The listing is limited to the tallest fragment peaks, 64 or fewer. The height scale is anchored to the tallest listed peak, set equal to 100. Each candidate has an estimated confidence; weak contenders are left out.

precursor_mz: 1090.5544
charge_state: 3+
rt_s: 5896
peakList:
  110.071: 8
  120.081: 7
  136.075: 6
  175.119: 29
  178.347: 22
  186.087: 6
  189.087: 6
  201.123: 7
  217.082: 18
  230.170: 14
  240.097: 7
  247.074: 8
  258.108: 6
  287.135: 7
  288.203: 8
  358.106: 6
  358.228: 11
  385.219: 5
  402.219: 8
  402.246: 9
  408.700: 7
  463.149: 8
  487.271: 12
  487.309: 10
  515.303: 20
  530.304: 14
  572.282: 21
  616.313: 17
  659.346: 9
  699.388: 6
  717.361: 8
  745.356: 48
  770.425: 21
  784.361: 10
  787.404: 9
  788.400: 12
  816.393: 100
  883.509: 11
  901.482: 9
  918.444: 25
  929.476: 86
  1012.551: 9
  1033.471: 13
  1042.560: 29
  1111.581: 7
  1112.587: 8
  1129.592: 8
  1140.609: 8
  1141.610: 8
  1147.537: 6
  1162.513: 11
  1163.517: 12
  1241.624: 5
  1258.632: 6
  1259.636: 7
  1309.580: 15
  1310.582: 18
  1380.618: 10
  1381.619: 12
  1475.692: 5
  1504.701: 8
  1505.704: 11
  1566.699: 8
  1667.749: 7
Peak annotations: 175.119 -> y1 | 572.282 -> y4 | 784.361 -> y6 | 1147.537 -> y9 | 402.219 -> b2 | 515.303 -> b3 | 699.388 -> b5 | 770.425 -> b6 | 883.509 -> b7 | 1012.551 -> b8 | 1140.609 -> b9 | 918.444 -> y15-H2O^2+ | 487.309 -> a3 | 110.071 -> imm. H | 120.081 -> imm. F | 136.075 -> imm. Y | 230.170 -> tag ion | 1141.610 -> b9 M+1
Matches: {"(tmt)-DGLPSALEQLYLEHNNVYTVPDSYFR": "high, 90%"}
Modified residues: a TMT 6/10/11-plex tag on the N-terminus; Theoretical neutral mass: 3268.6243 Da; Matched intensity: 25%; Bond coverage: 11 of 25; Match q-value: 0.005; From protein: Fibromodulin (Fmod, P50608); Position in protein: 240-265; Taxon: Mus musculus; Peptide ends: one end was not made by the enzyme; Order taken from the database: D1-G2, P4-S5, L10-V17, Y18-V20, P21-D22, S23-F25

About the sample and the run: The study's record names Homo sapiens and Mus musculus. The digesting enzyme was trypsin. Fragmentation by HCD; spectra measured on LTQ Orbitrap.